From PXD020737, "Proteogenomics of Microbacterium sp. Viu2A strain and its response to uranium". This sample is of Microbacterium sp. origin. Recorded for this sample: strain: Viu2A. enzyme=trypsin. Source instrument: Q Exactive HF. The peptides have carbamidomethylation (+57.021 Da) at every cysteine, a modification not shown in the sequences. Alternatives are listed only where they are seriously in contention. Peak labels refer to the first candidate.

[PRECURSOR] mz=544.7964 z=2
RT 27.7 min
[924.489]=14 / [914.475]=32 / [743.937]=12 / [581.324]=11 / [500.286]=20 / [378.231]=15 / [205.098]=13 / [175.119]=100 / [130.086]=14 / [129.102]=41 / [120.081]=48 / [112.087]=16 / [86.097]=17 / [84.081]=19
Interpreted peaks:
y1 +R 175.119
y4 +PVE 500.286
y6²⁺ +VR 378.231
b2 +FG 205.098
b8 914.475
y8-NH3 924.489
immonium R-NH3 112.087
immonium F 120.081
Call: FGEVRPVER
Match confidence: confident
Lower-ranked matches: n/a
Mods: none; Molecular formula: C48H77N15O14; Error: +0.7 ppm; Cleavages seen: 4 of 8; Residues the ladder does not order: F1-G2, V4-R5, P6-E8